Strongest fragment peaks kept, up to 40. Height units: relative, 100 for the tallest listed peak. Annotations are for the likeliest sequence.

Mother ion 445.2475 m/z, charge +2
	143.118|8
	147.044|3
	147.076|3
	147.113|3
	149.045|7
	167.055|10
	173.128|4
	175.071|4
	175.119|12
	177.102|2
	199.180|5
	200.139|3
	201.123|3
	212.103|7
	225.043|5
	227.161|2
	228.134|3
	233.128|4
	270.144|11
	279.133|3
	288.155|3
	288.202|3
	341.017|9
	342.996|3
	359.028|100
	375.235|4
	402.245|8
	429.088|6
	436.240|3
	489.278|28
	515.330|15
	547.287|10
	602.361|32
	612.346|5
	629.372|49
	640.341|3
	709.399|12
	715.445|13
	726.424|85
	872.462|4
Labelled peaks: 175.119 = y(1), 233.128 = a(2), 288.202 = y(2), 402.245 = y(3), 436.240 = p-H2O^2+, 515.330 = y(4), 612.346 = y(5)-NH3, 629.372 = y(5), 709.399 = y(6)-NH3, 726.424 = y(6)
Proposed sequence: YPNLNLR 99%
PTMs: none
Molecular formula: C40H64N12O11
Monoisotopic mass: 888.4818 Da
Intensity explained: 39%
Backbone bonds with an ion: 6 of 6
From protein: [F-actin]-monooxygenase MICAL1 (Mical1, Q8VDP3)
Protein positions: 466-472
Protein's organism: Mus musculus
Order taken from the database: none

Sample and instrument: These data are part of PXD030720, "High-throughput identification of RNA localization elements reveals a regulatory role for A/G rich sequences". This sample is of Mus musculus origin. Sample details: material: RNA pull-down eluate from differentiated neuronal cell lysate; extract: desthiobiotinylated RNA affinity purification. Digest: trypsin. Note that the instrument was Q Exactive HF. Processing: isotope clusters collapsed and converted to charge 1; other peaks left as measured.